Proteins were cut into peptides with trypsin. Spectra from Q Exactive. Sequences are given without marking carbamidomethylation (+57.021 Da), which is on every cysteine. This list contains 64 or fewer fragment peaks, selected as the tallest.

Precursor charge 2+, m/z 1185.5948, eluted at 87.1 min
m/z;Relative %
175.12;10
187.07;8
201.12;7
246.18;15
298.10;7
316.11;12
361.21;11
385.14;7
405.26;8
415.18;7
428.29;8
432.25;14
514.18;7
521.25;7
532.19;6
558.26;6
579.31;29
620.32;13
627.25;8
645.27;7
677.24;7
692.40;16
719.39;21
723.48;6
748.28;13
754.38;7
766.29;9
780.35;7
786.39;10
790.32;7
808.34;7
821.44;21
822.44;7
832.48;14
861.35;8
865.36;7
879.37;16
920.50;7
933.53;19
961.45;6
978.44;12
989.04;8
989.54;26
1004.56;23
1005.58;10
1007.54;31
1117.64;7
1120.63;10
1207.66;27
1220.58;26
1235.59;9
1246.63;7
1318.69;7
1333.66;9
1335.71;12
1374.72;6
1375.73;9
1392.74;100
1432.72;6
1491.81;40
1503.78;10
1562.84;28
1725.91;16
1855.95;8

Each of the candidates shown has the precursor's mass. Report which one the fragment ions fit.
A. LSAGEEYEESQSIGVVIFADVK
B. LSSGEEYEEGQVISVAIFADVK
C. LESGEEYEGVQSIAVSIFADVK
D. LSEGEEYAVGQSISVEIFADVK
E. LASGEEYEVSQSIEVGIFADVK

D - LSEGEEYAVGQSISVEIFADVK. Matches (b and y ions) = 8 for A, 6 for B, 9 for C, 20 for D and 9 for E.

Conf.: almost certain
Ions assigned: 1392.74 [y_13]; 1491.81 [y_14]; 1007.54 [y_9]; 579.31 [y_5]; 1562.84 [y_15]; 1207.66 [y_11]; 989.54 [y_9-H2O]; 821.44 [y_7]; 879.37 [b_8]; 692.40 [y_6]; 1725.91 [y_16]; 246.18 [y_2]; 432.25 [y_4]; 316.11 [int(EGE)]; 978.44 [b_9]; 1335.71 [y_12]; 361.21 [y_3]; 1120.63 [y_10]; 1375.73 [y_13-H2O 13C]; 187.07 [int(EG)]; 808.34 [b_7]; 201.12 [b_2]; 790.32 [b_7-H2O]; 780.35 [a_7]; 298.10 [int(EGE-H2O)]; 645.27 [b_6]; 920.50 [y_8]; 822.44 [y_7 13C]; 1318.69 [y_12-NH3]; 1374.72 [y_13-H2O]